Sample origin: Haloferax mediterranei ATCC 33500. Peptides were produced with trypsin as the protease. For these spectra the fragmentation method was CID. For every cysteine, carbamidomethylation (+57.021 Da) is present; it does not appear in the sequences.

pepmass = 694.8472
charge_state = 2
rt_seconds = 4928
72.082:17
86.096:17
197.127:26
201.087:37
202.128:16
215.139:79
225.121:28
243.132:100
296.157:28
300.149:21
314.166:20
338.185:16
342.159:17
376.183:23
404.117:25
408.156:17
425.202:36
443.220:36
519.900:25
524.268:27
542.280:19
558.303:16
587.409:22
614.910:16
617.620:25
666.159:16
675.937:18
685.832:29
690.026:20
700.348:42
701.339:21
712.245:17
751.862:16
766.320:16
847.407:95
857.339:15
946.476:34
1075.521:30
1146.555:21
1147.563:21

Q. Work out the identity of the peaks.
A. y2+ +YR (338.185), y5+ +NTF (700.348), y6+ +F (847.407), y7+ +V (946.476), y8+ +E (1075.521), y9+ +A (1146.555), b2+ +EL (243.132), b3+ +A (314.166), b4+ +E (443.220), b5+ +V (542.280), y5-NH3++ (342.159), b2-H2O+ (225.121), b3-H2O+ (296.157), b4-H2O+ (425.202), b5-H2O+ (524.268), a2+ (215.139), p-H2O++ (685.832), internal-AE (201.087), internal-EVF (376.183), imm(V) (72.082), imm(L/I) (86.096), y9+ isotope (1147.563)

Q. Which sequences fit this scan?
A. ELAEVFNTFYR (confident, 99%)

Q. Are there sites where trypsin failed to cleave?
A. Zero missed sites.

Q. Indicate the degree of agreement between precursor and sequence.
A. By calculation the m/z is 694.8459, which means an error of +1.9 ppm.

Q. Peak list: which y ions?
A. y2, y5, y6, y7, y8 and y9.